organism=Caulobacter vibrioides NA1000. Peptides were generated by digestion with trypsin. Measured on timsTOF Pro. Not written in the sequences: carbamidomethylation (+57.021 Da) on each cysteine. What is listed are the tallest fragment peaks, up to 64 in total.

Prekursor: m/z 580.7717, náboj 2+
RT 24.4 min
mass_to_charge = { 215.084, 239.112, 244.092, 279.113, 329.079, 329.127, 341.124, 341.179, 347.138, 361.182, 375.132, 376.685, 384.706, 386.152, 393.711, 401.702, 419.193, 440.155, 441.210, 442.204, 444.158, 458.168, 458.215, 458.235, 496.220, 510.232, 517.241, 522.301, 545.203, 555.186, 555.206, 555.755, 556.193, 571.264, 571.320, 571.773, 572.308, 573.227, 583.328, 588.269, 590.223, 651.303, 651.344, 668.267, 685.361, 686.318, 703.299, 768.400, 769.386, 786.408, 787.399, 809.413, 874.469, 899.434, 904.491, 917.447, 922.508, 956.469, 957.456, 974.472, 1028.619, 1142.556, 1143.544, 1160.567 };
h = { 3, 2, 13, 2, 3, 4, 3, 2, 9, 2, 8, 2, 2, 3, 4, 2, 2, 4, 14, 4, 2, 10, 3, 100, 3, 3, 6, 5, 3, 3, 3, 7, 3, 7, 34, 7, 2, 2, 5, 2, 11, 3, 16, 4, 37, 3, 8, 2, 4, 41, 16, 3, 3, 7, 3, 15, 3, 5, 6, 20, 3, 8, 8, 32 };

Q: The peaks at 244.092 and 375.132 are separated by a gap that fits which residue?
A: A difference of 131.040 is observed; it matches methionine (M), residue mass 131.040.

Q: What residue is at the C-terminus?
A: It is arginine (R).

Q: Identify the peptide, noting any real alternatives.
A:
1. DAGMTNLPADR | 0.99

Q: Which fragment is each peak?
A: 361.18 -> y3, 458.24 -> y4, 571.32 -> y5, 685.36 -> y6, 786.41 -> y7, 393.71 -> y7++, 917.45 -> y8, 974.47 -> y9, 244.09 -> b3, 375.13 -> b4, 590.22 -> b6, 703.30 -> b7, 441.21 -> y4-NH3, 768.40 -> y7-H2O, 769.39 -> y7-NH3, 384.71 -> y7-H2O++, 899.43 -> y8-H2O, 458.17 -> b5-H2O, 347.14 -> a4

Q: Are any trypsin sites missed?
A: No missed cleavages.